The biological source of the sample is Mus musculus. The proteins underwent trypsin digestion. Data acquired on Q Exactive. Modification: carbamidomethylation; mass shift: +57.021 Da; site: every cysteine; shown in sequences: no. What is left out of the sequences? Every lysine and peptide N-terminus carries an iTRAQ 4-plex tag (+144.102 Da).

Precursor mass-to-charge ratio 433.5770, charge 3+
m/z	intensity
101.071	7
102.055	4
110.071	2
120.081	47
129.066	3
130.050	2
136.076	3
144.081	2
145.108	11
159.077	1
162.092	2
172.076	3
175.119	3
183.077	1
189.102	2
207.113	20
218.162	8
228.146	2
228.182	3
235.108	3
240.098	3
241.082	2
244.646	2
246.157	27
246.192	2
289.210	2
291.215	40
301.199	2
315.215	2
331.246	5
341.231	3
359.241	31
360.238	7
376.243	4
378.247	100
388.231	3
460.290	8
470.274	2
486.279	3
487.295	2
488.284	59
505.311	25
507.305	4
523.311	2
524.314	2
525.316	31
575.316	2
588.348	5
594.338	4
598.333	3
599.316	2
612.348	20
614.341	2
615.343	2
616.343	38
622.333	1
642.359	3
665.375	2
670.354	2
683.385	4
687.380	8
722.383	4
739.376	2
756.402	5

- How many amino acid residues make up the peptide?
  Its length is 9 residues.

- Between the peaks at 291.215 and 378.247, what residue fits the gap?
  The spacing comes out at 87.032. That corresponds to serine (S), residue mass 87.032.

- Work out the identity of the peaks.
  y1 (291.215) | y2 (378.247) | y3 (525.316) | y4 (612.348) | y5 (683.385) | b1 (246.157) | b2 (359.241) | b3 (488.284) | b4 (616.343) | b5 (687.380) | y2-H2O (360.238) | y3-H2O (507.305) | y4-H2O (594.338) | y5-H2O (665.375) | b2-H2O (341.231) | b3-H2O (470.274) | b4-H2O (598.333) | b4-NH3 (599.316) | b5-NH3 (670.354) | b6-H2O (756.402) | a1 (218.162) | a2 (331.246) | a3 (460.290) | a4 (588.348) | int(AS) (159.077) | int(SF-CO) (207.113) | int(SF) (235.108) | imm Q (101.071) | imm E (102.055) | imm F (120.081) | intact tag (145.108)

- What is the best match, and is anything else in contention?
  #1 TIEQASFSK 0.99

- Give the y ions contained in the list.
  y1, y2, y3, y4 and y5.

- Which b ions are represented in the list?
  b1, b2, b3, b4 and b5.

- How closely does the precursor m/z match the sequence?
  The computed m/z is 433.5780; the error is therefore -2.3 ppm.

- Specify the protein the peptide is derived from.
  UbiE1 (Tmt1a, Q1XG79), residues 211 to 219.